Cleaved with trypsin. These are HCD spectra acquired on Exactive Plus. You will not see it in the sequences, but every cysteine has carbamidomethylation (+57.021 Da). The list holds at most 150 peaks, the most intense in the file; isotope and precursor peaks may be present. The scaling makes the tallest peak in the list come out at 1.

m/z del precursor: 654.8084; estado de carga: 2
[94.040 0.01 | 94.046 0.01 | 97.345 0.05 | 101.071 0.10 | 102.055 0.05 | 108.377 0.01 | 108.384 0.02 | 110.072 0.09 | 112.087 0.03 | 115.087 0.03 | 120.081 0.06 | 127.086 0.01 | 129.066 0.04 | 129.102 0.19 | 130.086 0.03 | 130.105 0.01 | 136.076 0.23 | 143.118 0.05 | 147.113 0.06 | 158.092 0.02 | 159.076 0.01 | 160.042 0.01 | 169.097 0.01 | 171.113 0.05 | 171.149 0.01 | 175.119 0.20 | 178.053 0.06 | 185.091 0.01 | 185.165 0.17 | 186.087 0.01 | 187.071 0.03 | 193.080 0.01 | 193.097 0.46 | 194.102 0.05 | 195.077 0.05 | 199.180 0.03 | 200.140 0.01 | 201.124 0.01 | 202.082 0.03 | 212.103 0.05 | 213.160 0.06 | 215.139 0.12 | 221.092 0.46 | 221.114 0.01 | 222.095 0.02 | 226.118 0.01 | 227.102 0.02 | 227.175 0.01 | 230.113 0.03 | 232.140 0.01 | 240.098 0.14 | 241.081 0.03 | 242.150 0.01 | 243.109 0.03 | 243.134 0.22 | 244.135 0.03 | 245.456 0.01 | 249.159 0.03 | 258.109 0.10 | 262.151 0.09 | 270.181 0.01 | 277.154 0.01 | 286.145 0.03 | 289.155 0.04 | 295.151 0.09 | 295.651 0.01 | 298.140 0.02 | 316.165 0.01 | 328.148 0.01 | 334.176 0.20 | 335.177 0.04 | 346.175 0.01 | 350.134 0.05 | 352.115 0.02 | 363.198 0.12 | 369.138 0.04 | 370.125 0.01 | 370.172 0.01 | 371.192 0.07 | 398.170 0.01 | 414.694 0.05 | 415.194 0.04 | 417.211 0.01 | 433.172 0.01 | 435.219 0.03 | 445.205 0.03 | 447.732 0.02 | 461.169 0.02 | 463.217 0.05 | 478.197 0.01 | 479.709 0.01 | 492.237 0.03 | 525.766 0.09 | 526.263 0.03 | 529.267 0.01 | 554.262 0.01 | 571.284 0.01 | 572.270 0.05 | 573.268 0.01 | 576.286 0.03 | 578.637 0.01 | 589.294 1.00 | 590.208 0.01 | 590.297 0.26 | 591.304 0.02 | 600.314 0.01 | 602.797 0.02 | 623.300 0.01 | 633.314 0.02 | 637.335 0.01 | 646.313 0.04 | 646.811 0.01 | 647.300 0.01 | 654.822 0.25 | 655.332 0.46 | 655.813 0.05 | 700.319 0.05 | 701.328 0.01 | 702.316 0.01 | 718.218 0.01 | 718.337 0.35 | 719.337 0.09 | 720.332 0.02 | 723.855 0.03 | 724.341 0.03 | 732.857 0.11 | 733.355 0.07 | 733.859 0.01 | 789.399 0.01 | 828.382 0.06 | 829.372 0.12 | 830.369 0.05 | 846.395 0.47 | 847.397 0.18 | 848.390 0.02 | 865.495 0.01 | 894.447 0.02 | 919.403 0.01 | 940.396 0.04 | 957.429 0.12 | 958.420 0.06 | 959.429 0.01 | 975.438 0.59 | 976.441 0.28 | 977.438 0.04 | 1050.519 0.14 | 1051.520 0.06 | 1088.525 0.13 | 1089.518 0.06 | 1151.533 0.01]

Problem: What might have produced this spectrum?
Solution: GYIEQEPETSR
P(correct): 0.99
Other contenders: none in contention

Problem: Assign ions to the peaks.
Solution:
ion	m/z
y1	175.119
y2	262.151
y3	363.198
y4	492.237
y5	589.294
y5++	295.151
y6	718.337
y7	846.395
y8	975.438
y9	1088.525
b2	221.092
b3	334.176
b4	463.217
y1-NH3	158.092
y3-NH3	346.175
y5-H2O	571.284
y5-NH3	572.270
y5-H2O++	286.145
y7-H2O	828.382
y7-NH3	829.372
y7-H2O++	414.694
y8-H2O	957.429
y8-NH3	958.420
y8-NH3++	479.709
b3-H2O	316.165
b4-H2O	445.205
b6-H2O	702.316
a2	193.097
internal IE-CO	215.139
internal EP	227.102
internal EQ-CO	230.113
internal EQ-H2O	240.098
internal IE	243.134
internal YI-CO	249.159
internal EQ	258.109
internal YI	277.154
internal PET	328.148
internal IEQ	371.192
immonium Q	101.071
immonium E	102.055
immonium R-NH3	112.087
immonium Y	136.076
a2 isotope	194.102
b2 isotope	222.095
internal IE isotope	244.135
y5++ isotope	295.651
b3 isotope	335.177
y7-H2O++ isotope	415.194
y5-NH3 isotope	573.268
y5 isotope	590.297
y5 2nd isotope	591.304
y6 isotope	719.337
y7-NH3 isotope	830.369
y7 isotope	847.397
y8-NH3 isotope	959.429
y8 isotope	976.441
y8 2nd isotope	977.438

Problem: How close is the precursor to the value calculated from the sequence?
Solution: With a calculated m/z of 654.8070, the error comes to +2.2 ppm.

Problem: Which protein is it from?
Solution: Glycerol operon regulatory protein (Moth_1180, Q2RJ95), residues 61 to 71 (not unique: other genes encoding it, 1).

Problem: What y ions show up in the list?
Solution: y1, y2, y3, y4, y5, y6, y7, y8 and y9.